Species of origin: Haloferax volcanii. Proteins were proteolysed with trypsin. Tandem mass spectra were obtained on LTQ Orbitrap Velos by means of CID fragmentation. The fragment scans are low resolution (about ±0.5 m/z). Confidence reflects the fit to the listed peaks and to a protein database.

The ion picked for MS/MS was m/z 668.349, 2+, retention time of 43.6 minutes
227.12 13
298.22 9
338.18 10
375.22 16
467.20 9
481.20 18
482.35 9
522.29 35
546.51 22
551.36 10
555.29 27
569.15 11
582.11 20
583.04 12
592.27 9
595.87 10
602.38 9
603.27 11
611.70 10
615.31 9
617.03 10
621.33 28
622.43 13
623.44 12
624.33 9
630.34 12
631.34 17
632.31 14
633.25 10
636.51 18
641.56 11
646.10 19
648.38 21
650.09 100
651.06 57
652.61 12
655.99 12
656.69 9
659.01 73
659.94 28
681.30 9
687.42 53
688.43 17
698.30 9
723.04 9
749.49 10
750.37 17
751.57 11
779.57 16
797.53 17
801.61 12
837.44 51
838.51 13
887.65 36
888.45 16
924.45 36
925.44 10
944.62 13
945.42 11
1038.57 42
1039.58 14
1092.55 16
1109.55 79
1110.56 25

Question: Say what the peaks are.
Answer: 375.22: y3 | 522.29: y4 | 621.33: y5 | 750.37: y6 | 837.44: y7 | 924.45: y8 | 1038.57: y9 | 1109.55: y10 | 555.29: y10^2 | 227.12: b2 | 298.22: b3 | 1092.55: y10-NH3 | 659.01: prec-H2O^2 | 622.43: y5 isotope | 838.51: y7 isotope | 925.44: y8 isotope | 1039.58: y9 isotope | 1110.56: y10 isotope

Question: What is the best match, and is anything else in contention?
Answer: LLANSSEVFAER
Est. probability: 99%
Could also be: none

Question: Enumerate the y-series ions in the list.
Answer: y3, y4, y5, y6, y7, y8, y9 and y10.

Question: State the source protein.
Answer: Fumarate hydratase class II (fumC, A0A8T5CSQ5), residues 376 to 387.

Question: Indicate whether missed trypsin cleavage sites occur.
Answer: No missed sites.